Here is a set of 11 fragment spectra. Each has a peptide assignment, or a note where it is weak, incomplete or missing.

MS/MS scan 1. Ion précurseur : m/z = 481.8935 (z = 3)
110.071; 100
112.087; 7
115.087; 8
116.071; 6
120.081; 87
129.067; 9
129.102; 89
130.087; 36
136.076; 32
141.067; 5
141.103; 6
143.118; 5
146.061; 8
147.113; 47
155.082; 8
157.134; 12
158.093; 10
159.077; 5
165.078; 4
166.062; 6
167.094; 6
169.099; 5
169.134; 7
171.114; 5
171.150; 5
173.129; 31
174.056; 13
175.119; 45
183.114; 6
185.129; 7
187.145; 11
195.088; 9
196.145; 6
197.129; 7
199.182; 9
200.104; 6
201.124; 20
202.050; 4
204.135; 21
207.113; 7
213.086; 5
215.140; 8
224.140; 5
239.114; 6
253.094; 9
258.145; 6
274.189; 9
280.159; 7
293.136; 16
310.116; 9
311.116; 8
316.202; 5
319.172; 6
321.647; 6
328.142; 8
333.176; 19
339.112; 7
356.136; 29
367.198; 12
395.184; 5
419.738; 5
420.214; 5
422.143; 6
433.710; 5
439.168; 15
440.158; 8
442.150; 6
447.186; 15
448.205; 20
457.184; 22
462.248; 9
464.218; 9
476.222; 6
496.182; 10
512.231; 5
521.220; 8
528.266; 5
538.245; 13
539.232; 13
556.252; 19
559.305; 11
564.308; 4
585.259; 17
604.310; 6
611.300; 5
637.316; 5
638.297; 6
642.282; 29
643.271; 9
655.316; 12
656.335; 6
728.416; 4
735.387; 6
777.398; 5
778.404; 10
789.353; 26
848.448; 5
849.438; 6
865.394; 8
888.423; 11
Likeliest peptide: W(+31.99)HTVVFGHDGEK (0.90)
What each peak is: 110.07 is imm H, 120.08 is imm F, 129.10 is y1-18, 130.09 is y1-17, 147.11 is y1, 167.09 is y3^2, 173.13 is int. TV-28, 183.11 is int. TV-18, 195.09 is int. GH, 201.12 is int. TV, 239.11 is int. HT, 253.09 is int. HD, 258.15 is y2-18, 293.14 is y5^2, 310.12 is int. GHD, 321.65 is y6^2, 328.14 is a2, 333.18 is y3, 356.14 is b2, 395.18 is y7^2, 439.17 is b3-18, 448.21 is y4, 457.18 is b3, 476.22 is prec-17^3, 538.25 is b4-18, 556.25 is b4, 585.26 is y5, 637.32 is b5-18, 642.28 is y6, 655.32 is b5, 789.35 is y7, 888.42 is y8

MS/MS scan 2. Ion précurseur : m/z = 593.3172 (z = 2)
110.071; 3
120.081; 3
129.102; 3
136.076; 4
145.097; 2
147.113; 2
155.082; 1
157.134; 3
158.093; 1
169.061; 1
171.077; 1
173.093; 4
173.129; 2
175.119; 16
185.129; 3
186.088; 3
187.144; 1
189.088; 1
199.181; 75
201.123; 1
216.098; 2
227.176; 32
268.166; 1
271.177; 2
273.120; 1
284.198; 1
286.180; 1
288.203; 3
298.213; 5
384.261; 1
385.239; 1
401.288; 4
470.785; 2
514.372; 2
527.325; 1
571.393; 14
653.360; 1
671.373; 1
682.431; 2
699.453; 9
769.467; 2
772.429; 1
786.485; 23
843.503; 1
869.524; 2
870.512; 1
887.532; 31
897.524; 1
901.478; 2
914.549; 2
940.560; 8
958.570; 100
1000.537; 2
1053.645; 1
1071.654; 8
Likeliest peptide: GQVEDVVGNLR (0.65)
What each peak is: 158.09 is a2, 169.06 is b2-17, 175.12 is y1, 186.09 is b2, 271.18 is y2-17, 288.20 is y2, 772.43 is y7, 901.48 is y8, 1000.54 is y9

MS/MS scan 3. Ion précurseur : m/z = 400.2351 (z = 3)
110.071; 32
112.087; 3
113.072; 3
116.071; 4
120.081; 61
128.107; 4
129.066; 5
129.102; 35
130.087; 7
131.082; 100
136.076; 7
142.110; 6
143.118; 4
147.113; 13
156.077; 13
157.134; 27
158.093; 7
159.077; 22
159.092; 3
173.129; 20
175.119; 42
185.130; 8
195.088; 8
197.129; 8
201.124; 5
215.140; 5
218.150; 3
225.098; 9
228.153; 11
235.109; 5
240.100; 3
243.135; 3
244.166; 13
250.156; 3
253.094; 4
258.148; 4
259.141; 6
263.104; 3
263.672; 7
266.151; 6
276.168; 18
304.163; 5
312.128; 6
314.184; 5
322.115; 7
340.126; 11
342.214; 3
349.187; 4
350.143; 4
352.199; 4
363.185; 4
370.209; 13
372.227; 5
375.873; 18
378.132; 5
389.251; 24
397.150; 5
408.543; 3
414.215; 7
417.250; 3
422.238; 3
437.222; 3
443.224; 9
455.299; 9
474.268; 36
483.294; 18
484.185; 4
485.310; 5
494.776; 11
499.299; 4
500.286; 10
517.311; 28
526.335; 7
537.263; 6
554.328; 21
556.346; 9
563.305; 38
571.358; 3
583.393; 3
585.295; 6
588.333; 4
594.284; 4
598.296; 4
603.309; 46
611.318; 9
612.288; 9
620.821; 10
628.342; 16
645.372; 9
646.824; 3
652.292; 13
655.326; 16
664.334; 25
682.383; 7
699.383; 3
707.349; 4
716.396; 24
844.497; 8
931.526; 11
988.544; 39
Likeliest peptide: KPQ(+0.98)AKQQLTR (0.40); else KPQ(+0.98)AKQLQTR (0.30)
The peaks leave doubt about the order of one residue pair.
What each peak is (best match): 112.09 is imm R-17, 158.09 is y1-17, 175.12 is y1, 250.16 is y4-18^2, 259.14 is y2-17, 276.17 is y2, 314.18 is y5-18^2, 372.23 is y3-17, 389.25 is y3, 499.30 is y4-18, 500.29 is y4-17, 517.31 is y4, 526.34 is a5, 554.33 is b5, 628.34 is y5-17, 645.37 is y5, 682.38 is b6, 844.50 is y7

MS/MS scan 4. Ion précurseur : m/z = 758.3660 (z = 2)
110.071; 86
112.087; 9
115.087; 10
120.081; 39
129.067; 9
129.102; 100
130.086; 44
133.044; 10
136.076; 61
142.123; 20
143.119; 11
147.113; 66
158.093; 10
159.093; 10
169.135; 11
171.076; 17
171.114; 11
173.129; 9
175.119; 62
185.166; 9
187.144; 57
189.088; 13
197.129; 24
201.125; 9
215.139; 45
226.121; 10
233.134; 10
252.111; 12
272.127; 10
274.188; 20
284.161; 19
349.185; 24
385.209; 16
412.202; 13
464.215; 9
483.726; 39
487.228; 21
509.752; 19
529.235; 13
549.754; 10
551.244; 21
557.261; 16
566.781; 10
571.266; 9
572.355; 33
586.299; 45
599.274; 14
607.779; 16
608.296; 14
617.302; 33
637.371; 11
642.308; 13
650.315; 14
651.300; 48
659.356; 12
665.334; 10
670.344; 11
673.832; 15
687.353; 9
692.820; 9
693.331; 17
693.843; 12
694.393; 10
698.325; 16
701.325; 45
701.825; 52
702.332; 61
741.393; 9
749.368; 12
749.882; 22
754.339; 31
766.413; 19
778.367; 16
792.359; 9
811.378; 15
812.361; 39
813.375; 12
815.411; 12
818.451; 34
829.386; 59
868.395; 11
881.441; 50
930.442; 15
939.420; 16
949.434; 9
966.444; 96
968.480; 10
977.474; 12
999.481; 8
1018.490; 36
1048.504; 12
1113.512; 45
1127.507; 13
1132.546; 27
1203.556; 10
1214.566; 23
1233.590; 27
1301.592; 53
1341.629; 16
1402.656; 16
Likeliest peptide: ITSTFHQDVD(-18.01)GWK (0.85)
What each peak is: 110.07 is imm H, 120.08 is imm F, 129.10 is y1-18, 130.09 is y1-17, 147.11 is y1, 159.09 is imm W, 171.08 is int. TS-18, 187.14 is a2, 189.09 is int. TS, 197.13 is b2-18, 215.14 is b2, 284.16 is b3-18, 385.21 is b4-18, 483.73 is y8^2, 487.23 is y4, 557.26 is y9^2, 586.30 is y5, 599.27 is y10-17^2, 607.78 is y10^2, 651.30 is y11^2, 659.36 is a6, 687.35 is b6, 692.82 is y12-18^2, 701.33 is y6, 701.83 is y12^2, 702.33 is y12^2 iso1, 749.37 is prec-18^2, 811.38 is y7-18, 812.36 is y7-17, 815.41 is b7, 829.39 is y7, 930.44 is b8, 966.44 is y8, 1113.51 is y9, 1214.57 is y10, 1301.59 is y11

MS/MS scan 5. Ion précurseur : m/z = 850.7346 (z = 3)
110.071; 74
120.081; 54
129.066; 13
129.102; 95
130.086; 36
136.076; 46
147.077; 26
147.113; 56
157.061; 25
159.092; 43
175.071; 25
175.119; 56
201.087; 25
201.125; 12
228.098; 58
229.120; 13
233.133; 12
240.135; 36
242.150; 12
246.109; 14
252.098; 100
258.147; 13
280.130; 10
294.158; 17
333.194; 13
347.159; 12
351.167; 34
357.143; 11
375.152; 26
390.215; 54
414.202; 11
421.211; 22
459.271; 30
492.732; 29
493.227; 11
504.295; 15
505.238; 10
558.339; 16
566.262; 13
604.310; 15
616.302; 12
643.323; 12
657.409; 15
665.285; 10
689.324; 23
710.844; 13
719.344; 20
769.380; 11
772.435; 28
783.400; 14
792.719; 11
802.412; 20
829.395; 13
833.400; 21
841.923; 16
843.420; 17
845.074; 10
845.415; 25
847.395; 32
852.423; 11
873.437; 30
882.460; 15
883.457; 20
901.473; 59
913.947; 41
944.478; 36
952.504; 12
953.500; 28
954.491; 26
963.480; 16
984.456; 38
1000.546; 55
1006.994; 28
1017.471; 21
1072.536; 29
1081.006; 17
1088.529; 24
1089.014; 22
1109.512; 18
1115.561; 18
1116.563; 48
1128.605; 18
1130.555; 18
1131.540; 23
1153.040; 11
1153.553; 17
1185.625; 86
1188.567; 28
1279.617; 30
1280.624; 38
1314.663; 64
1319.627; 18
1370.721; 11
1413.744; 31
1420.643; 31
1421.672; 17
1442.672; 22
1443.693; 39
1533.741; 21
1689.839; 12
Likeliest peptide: SSAEYSVHK(+27.99)ITSTFHQDVDGWK (0.90)
What each peak is: 110.07 is imm H, 120.08 is imm F, 129.10 is y1-18, 130.09 is y1-17, 136.08 is imm Y, 147.08 is a2, 147.11 is y1, 157.06 is b2-18, 159.09 is imm W, 175.07 is b2, 201.09 is int. AE, 228.10 is b3-18, 246.11 is b3, 294.16 is int. HK(+27.99), 333.19 is y2, 347.16 is a4, 351.17 is y6-18^2, 357.14 is b4-18, 375.15 is b4, 390.22 is y3, 492.73 is y8^2, 505.24 is y4, 566.26 is y9^2, 604.31 is y5, 616.30 is b11^2, 719.34 is y6, 792.72 is y20^3, 829.40 is y7-18, 845.07 is prec-17^3, 845.42 is y14^2, 847.40 is y7, 913.95 is y15^2, 954.49 is y16-18^2, 963.48 is y16^2, 984.46 is y8, 1006.99 is y17^2, 1017.47 is b9, 1081.01 is b19^2, 1088.53 is y18^2, 1109.51 is b20^2, 1130.56 is b10, 1131.54 is y9, 1153.04 is y19^2, 1188.57 is y20^2, 1319.63 is y11, 1420.64 is y12, 1533.74 is y13, 1689.84 is y14

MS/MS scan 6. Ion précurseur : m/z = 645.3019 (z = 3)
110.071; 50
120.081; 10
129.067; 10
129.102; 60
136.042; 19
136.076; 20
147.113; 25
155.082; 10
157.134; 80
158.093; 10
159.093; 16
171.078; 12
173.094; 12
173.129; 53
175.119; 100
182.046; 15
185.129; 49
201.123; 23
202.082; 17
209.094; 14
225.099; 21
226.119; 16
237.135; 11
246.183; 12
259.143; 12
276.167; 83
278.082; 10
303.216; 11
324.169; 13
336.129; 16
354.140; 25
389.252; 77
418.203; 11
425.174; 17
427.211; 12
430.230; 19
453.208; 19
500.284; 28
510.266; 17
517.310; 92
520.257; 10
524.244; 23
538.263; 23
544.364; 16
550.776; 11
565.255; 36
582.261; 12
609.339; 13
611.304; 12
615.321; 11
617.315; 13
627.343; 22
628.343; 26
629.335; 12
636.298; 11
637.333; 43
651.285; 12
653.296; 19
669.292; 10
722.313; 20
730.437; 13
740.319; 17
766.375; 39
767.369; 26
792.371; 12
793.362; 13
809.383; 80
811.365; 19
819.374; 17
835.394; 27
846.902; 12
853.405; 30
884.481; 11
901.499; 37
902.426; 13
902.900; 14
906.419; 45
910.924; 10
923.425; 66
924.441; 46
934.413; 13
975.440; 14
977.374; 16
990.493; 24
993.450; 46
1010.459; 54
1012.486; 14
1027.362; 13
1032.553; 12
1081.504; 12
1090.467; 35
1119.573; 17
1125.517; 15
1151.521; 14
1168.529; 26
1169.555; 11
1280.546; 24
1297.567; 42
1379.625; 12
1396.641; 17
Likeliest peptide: LAESHVESASNM(+31.99)EQLTR (0.90)
What each peak is: 110.07 is imm H, 157.13 is a2, 158.09 is y1-17, 175.12 is y1, 185.13 is b2, 202.08 is int. SN, 225.10 is int. SH, 237.14 is int. HV, 259.14 is y2-17, 276.17 is y2, 278.08 is int. NM(+31.99), 324.17 is int. SHV, 336.13 is int. ESH-18, 354.14 is int. ESH, 389.25 is y3, 418.20 is b8-18^2, 427.21 is b8^2, 453.21 is y7-18^2, 500.28 is y4-17, 510.27 is a5, 517.31 is y4, 520.26 is b5-18, 538.26 is b5, 609.34 is a6, 628.34 is y5-18, 637.33 is b6, 766.38 is b7, 809.38 is y6, 835.39 is b8-18, 853.41 is b8, 923.43 is y7, 924.44 is b9, 1010.46 is y8, 1081.50 is y9, 1125.52 is b11, 1168.53 is y10, 1280.55 is y11-17, 1297.57 is y11, 1379.63 is y12-17, 1396.64 is y12

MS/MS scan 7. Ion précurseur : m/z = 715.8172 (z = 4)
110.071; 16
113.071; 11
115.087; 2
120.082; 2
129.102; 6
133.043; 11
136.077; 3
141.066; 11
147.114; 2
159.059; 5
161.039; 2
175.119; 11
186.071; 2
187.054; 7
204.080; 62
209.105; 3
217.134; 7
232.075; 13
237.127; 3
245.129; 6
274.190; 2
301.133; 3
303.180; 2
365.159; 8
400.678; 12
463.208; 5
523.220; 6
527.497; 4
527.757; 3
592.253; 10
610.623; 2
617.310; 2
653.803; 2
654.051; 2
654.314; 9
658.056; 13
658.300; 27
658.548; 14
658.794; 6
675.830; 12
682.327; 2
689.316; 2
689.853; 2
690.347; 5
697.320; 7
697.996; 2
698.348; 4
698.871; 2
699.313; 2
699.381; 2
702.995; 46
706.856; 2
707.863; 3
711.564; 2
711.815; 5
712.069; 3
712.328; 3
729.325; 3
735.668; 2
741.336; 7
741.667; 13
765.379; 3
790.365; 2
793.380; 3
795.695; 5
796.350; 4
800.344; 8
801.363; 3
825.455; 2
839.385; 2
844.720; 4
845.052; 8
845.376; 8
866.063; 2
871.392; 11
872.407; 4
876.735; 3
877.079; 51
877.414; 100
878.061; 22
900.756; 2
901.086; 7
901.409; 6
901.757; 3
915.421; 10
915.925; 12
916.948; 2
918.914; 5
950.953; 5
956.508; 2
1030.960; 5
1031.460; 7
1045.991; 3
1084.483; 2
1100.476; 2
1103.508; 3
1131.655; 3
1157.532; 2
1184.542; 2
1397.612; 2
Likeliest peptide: C(+57.02)APFYNN(+0.98)RPWRPAEGQDAHEC(+57.02)QR (0.50); else C(+57.02)APFYN(+0.98)NRPWRPAEGQDAHEC(+57.02)QR (0.45)
The fragments leave the site open.
What each peak is (best match): 110.07 is imm H, 120.08 is imm F, 133.04 is a1, 136.08 is imm Y, 175.12 is y1, 204.08 is a2, 232.08 is b2, 301.13 is a3, 303.18 is y2, 365.16 is y5^2, 400.68 is y6^2, 463.21 is y3, 592.25 is y4, 711.56 is prec-17^4, 711.82 is prec-17^4 iso1, 712.07 is prec-17^4 iso2, 741.34 is y18^3, 741.67 is y18^3 iso1, 795.70 is y19^3, 800.34 is y6, 844.72 is y20^3, 845.05 is y20^3 iso1, 877.08 is y21^3, 877.41 is y21^3 iso1, 900.76 is y22^3, 901.09 is y22^3 iso1, 918.91 is y15^2, 1030.96 is b17^2, 1031.46 is b17^2 iso1, 1397.61 is y12

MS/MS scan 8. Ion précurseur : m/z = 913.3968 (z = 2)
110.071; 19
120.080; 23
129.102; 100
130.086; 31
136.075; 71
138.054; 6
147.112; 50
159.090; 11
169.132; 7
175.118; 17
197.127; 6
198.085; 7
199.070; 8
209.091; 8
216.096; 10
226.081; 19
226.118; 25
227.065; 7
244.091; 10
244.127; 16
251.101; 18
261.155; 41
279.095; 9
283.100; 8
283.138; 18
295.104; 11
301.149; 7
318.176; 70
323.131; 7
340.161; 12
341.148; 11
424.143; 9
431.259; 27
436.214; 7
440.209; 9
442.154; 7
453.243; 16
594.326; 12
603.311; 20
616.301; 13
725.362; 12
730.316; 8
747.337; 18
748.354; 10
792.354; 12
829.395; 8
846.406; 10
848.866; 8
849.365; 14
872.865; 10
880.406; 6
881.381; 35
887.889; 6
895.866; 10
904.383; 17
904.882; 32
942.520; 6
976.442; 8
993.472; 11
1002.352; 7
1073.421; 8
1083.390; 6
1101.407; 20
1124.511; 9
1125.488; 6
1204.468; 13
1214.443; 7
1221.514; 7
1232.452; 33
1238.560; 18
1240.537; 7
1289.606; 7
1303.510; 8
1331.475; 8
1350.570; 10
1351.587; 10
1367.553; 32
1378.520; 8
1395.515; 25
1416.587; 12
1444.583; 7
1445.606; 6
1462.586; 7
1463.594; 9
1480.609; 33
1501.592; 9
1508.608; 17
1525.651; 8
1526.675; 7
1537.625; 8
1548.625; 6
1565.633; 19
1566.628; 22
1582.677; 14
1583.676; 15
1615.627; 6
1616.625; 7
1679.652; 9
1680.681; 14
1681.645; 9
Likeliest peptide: no reliable match

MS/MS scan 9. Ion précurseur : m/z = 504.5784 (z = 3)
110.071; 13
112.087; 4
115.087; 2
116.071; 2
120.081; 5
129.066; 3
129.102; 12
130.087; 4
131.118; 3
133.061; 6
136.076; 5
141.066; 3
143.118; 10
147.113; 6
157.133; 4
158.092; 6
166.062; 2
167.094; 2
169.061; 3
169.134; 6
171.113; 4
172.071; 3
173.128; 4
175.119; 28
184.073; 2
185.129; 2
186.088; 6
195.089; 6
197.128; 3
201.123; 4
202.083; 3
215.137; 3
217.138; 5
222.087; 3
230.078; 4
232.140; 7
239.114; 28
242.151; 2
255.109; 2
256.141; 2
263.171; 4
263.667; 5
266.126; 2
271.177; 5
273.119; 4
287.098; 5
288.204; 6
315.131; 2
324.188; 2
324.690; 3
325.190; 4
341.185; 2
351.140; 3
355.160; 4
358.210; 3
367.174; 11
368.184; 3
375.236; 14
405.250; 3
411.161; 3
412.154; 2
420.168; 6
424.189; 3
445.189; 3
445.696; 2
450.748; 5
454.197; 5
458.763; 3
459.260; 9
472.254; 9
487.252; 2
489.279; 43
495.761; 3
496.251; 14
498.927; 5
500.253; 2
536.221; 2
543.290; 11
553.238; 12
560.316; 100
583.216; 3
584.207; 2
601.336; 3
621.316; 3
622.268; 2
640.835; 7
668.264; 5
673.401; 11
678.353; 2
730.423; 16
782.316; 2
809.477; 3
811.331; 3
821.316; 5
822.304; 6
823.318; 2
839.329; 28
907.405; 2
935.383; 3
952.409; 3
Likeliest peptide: THQGEN(+0.98)NGLANSIR (0.85); else THQGENN(+0.98)GLANSIR (0.15)
The fragments leave the site open.
What each peak is (best match): 110.07 is imm H, 112.09 is imm R-17, 143.12 is int. GL-28, 157.13 is int. LA-28, 158.09 is y1-17, 171.11 is int. GL, 172.07 is int. NG, 173.13 is int. SI-28, 175.12 is y1, 184.07 is int. NS-18, 185.13 is int. LA, 186.09 is int. QG, 201.12 is int. SI, 202.08 is int. NS, 230.08 is int. N(+0.98)N, 239.11 is b2, 242.15 is int. GLA, 255.11 is int. ANS-18, 266.13 is int. HQ, 271.18 is y2-17, 273.12 is int. ANS, 287.10 is int. N(+0.98)NG, 288.20 is y2, 315.13 is int. QGE, 358.21 is y3-17, 367.17 is b3, 375.24 is y3, 411.16 is b8-18^2, 420.17 is b8^2, 472.25 is y4-17, 489.28 is y4, 543.29 is y5-17, 553.24 is b5, 560.32 is y5, 668.26 is b6, 673.40 is y6, 730.42 is y7, 811.33 is a8, 821.32 is b8-18, 822.30 is b8-17, 839.33 is b8, 935.38 is b9-17, 952.41 is b9

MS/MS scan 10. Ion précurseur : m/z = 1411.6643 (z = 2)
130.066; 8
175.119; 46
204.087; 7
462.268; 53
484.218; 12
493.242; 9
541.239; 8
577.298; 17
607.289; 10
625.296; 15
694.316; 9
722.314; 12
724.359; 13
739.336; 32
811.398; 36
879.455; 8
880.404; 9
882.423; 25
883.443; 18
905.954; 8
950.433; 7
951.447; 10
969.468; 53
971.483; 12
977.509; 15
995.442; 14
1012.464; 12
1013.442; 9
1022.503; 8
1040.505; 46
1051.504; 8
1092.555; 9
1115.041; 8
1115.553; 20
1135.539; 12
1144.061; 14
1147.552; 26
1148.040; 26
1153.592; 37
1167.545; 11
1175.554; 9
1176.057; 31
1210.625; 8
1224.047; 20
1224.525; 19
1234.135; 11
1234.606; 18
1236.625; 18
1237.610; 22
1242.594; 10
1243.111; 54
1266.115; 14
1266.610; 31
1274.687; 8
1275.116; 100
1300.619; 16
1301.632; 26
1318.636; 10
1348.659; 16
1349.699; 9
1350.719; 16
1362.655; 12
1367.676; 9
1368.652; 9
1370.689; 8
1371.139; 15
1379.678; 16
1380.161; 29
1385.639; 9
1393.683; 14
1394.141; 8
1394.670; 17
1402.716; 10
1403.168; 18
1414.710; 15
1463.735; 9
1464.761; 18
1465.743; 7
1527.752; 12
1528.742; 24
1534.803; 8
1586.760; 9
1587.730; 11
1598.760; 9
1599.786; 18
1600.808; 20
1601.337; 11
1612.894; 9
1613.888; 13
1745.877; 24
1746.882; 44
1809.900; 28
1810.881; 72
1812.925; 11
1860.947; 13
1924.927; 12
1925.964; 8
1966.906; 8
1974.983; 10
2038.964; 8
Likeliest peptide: WSPTGPGTNNPNAN(+0.98)LM(+15.99)LASASFDSTVR (0.60); else WSPTGPGTNNPN(+0.98)ANLM(+15.99)LASASFDSTVR (0.15)
The fragments leave the site open.
What each peak is (best match): 175.12 is y1, 462.27 is y4, 484.22 is int. PGTNN, 577.30 is y5, 724.36 is y6, 811.40 is y7, 880.40 is b9-18, 882.42 is y8, 905.95 is y17^2, 951.45 is y9-18, 969.47 is y9, 995.44 is b10-17, 1012.46 is b10, 1022.50 is y10-18, 1040.51 is y10, 1115.55 is y22-64^2, 1144.06 is y23-64^2, 1147.55 is y22^2, 1153.59 is y11, 1167.55 is y23-17^2, 1176.06 is y23^2, 1236.63 is y12-64, 1243.11 is y25-64^2, 1266.12 is y25-18^2, 1266.61 is y25-17^2, 1275.12 is y25^2, 1300.62 is y12, 1318.64 is y26^2, 1403.17 is prec-17^2, 1528.74 is y14, 1599.79 is y15, 1746.88 is y17-64, 1810.88 is y17, 1924.93 is y18, 2038.96 is y19

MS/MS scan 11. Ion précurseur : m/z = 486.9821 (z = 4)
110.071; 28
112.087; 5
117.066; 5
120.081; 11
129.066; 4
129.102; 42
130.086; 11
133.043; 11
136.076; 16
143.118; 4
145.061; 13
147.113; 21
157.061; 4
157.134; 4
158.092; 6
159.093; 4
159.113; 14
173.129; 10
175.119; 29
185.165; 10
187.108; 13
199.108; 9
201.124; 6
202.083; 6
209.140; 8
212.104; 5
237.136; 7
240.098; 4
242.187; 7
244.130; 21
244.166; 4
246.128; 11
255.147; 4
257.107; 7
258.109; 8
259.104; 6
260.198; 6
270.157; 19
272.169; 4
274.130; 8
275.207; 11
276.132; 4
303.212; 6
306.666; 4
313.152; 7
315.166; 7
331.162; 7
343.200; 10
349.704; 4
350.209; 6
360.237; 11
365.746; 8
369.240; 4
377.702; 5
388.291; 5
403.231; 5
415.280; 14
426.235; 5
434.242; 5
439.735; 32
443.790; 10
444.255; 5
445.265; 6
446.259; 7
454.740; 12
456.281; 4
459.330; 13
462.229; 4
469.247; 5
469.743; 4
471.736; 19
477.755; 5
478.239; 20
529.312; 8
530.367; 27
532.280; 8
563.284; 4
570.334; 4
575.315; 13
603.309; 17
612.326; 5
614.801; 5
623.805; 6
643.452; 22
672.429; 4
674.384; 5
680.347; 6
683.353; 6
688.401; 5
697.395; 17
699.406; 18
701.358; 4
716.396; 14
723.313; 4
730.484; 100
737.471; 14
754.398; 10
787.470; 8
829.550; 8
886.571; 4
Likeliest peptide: NSLC(+57.02)IENSC(+57.02)IAAHDK(+57.02)R (0.30); else NSLC(+57.02)IENSC(+57.02)IAAH(+57.02)DKR (0.05)
The fragments leave the site open.
What each peak is (best match): 110.07 is imm H, 112.09 is imm R-17, 133.04 is imm C(cam), 158.09 is y1-17, 159.09 is y3^3, 175.12 is y1, 202.08 is b2, 306.67 is y4^2, 315.17 is b3, 360.24 is y2, 377.70 is y6^2, 434.24 is y7^2, 612.33 is y4, 614.80 is y10^2, 683.35 is y5, 754.40 is y6

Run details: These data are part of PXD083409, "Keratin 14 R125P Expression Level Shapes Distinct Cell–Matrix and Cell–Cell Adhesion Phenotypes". Sample: Homo sapiens. Protease for the digest: trypsin. The data come from Q Exactive HF.